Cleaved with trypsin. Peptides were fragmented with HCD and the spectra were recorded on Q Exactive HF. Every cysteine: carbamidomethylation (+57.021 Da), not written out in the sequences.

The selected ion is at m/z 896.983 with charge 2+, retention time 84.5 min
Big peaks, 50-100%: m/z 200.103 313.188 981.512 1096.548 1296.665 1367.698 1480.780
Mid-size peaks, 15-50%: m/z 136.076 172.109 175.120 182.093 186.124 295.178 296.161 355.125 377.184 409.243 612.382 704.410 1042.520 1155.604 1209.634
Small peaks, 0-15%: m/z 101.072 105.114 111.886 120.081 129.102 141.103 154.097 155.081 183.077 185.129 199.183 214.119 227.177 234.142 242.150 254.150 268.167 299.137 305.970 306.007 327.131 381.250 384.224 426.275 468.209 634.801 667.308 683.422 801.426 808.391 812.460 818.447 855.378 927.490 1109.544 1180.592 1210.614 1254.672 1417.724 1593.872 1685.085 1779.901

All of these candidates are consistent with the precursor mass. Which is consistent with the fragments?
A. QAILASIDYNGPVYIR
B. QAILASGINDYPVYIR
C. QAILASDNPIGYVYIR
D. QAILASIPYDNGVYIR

(A)
Matching b and y ions: 14 for A, 9 for B, 9 for C and 10 for D.

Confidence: very strong, 99%
Peak identities: 175.120 y1 | 704.410 y6 | 818.447 y7 | 981.512 y8 | 1096.548 y9 | 1209.634 y10 | 1296.665 y11 | 1367.698 y12 | 1480.780 y13 | 1593.872 y14 | 200.103 b2 | 313.188 b3 | 426.275 b4 | 812.460 b8 | 801.426 y7-NH3 | 182.093 b2-H2O | 183.077 b2-NH3 | 295.178 b3-H2O | 296.161 b3-NH3 | 409.243 b4-NH3 | 101.072 a1 | 172.109 a2 | 155.081 int. GP | 185.129 int. AI | 199.183 int. IL-CO | 227.177 int. IL | 254.150 int. GPV | 136.076 imm. Y